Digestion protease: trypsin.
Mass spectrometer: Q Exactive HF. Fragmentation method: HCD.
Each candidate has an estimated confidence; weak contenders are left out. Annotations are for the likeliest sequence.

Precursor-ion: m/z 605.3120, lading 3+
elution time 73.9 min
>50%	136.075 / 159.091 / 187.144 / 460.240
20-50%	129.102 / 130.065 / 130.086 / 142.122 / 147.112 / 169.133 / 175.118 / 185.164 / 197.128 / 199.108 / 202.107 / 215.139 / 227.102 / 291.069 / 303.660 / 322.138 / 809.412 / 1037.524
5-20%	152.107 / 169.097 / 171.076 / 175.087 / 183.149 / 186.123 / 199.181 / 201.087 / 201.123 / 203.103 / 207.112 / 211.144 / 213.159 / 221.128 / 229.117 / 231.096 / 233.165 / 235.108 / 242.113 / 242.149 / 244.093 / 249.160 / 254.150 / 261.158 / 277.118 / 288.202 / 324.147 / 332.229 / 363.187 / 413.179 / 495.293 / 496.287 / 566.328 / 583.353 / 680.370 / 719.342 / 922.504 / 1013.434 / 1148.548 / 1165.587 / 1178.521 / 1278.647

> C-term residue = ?
It is lysine (K).

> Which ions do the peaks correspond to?
147.11 (y1); 332.23 (y2); 495.29 (y3); 566.33 (y4); 680.37 (y5); 809.41 (y6); 922.50 (y7); 1037.52 (y8); 1165.59 (y9); 215.14 (b2); 129.10 (y1-H2O); 130.09 (y1-NH3); 1148.55 (y9-NH3); 197.13 (b2-H2O); 187.14 (a2); 322.14 (int(SAY)); 136.08 (imm Y)

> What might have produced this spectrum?
ITSAYLQDIENAYK[Carbamidomethyl]K
ID confidence: 0.90

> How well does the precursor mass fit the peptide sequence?
Taking 605.3159 as the calculated m/z, the error equals -6.4 ppm.